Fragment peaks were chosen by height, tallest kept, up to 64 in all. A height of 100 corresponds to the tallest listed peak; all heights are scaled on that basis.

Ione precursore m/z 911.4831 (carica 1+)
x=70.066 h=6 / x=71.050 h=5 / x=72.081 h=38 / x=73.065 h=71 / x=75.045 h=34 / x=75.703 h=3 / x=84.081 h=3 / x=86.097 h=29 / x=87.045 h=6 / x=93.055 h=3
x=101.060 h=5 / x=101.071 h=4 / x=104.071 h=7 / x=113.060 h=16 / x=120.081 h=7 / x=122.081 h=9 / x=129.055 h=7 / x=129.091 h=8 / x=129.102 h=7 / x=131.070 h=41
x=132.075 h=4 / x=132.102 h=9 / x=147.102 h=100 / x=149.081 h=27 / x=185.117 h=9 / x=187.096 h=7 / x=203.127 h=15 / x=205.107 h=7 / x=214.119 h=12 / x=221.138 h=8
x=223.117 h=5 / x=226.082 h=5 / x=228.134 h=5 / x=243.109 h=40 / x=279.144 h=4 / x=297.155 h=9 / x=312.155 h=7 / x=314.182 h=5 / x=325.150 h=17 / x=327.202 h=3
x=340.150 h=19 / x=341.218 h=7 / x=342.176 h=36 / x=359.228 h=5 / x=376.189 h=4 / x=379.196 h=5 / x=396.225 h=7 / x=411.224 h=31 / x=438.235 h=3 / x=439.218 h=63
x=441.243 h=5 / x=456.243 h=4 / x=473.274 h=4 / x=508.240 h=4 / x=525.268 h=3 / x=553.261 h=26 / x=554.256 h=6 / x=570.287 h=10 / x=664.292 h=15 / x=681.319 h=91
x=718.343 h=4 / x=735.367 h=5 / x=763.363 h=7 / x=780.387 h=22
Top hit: [Gln->pyro-Glu]-QDIVNQVL
Estimated confidence: 99%
Alternative assignments: nothing close
Mods: cyclisation to pyroglutamate on the N-terminus | Molecular formula: C40H66N10O14 | Bond coverage: 5 of 7 | Organism: Homo sapiens
Interpreted peaks:
132.102 y_1
359.228 y_3
473.274 y_4
340.150 b_3
439.218 b_4
553.261 b_5
681.319 b_6
780.387 b_7
341.218 y_3-H2O
456.243 y_4-NH3
664.292 b_6-NH3
763.363 b_7-NH3
312.155 a_3
411.224 a_4
525.268 a_5
327.202 internal IVN
342.176 internal VNQ
441.243 internal VNQV
72.081 immonium V
86.097 immonium L/I
101.071 immonium Q

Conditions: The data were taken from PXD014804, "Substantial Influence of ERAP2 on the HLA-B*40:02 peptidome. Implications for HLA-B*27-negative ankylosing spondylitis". Source species: Homo sapiens. Sample details: strain: HMy2.C1R transfected with HLA-B*40:02; material: B lymphoblastoid cells; extract: HLA class I-bound peptides (W6/32 immunoaffinity, acid elution). Keep in mind that nobody digested this sample with a protease before measuring it. MS instrument: Q Exactive | fragmentation: HCD.